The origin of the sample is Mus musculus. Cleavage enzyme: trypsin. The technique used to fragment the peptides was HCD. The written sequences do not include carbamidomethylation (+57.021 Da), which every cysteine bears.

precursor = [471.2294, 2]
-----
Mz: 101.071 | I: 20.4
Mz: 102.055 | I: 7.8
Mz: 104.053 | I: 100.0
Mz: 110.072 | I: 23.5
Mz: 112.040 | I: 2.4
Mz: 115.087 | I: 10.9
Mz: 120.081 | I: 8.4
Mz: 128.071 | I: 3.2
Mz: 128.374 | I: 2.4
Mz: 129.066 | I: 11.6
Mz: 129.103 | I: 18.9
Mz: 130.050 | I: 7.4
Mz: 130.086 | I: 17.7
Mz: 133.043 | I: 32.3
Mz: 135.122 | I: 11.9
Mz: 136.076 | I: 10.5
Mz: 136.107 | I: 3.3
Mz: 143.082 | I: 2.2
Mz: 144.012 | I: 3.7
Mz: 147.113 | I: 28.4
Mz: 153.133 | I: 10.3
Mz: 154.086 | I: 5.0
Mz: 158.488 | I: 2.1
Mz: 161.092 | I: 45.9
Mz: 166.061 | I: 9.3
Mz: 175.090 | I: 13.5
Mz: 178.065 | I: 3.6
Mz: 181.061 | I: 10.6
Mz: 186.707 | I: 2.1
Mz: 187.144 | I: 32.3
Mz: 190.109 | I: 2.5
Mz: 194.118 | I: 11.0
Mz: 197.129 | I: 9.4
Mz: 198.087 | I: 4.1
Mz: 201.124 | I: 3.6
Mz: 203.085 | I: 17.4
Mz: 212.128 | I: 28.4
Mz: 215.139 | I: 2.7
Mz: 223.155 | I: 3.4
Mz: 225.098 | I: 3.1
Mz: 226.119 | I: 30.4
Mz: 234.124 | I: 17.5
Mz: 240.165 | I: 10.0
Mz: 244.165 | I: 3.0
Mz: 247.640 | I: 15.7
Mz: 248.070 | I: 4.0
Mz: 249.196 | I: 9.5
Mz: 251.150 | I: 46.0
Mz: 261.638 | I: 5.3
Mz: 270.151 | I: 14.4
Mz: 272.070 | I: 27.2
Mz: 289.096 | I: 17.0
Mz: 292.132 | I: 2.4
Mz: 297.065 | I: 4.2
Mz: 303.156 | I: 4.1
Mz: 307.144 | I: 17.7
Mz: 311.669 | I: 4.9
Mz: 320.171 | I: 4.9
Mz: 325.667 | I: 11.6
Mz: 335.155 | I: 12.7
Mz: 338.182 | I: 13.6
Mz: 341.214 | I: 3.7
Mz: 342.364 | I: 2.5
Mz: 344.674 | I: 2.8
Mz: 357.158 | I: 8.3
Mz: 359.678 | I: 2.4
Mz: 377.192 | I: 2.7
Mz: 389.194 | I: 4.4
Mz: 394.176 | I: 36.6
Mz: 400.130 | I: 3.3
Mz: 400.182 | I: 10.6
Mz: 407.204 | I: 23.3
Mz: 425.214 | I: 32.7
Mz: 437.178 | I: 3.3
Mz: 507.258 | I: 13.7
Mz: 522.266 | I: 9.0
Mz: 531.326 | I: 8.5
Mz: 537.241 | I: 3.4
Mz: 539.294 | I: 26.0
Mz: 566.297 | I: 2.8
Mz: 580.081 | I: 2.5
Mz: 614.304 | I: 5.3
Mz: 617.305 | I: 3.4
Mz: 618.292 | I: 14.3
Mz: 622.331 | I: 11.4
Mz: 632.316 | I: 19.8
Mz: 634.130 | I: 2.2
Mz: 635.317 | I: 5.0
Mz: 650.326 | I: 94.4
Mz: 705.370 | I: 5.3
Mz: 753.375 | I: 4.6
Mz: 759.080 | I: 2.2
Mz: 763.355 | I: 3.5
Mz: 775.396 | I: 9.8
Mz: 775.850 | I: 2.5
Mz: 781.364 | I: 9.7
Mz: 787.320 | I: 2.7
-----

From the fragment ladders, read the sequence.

The precursor has m/z 471.2294 and charge 2+, which gives a neutral mass of 940.444 Da.

Take a proton (1.007) as the start and read the b series from the N-terminus:
b2 251.150: +250.143 = possibly H + L/I
b3 338.182: +87.032 = S
b4 425.214: +87.032 = S
b5 522.266: +97.052 = P
b6 650.326: +128.060 = Q
b7 781.364: +131.038 = M
From the final b ion to the whole peptide (MH+ minus water): 142.08 = maybe A + A

Reading, N- to C-terminus: <gap 250.143>SSPQM<gap 142.08> (unresolved stretches are given as masses).

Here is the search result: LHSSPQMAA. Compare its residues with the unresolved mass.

LH accounts for the 250.143 gap (calc. 250.143).
AA accounts for the 142.08 gap (calc. 142.074).
The peptide's calculated mass is 940.444 Da.

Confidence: very strong
Assigned peaks: 101.071 -> immonium Q; 104.053 -> immonium M; 110.072 -> immonium H; 143.082 -> y2-H2O; 161.092 -> y2; 223.155 -> a2; 251.150 -> b2; 261.638 -> b5^2; 292.132 -> y3; 320.171 -> b3-H2O; 325.667 -> b6^2; 338.182 -> b3; 357.158 -> PQM internal; 400.182 -> SSPQ internal; 407.204 -> b4-H2O; 425.214 -> b4; 522.266 -> b5; 622.331 -> a6; 632.316 -> b6-H2O; 650.326 -> b6; 753.375 -> a7; 763.355 -> b7-H2O; 781.364 -> b7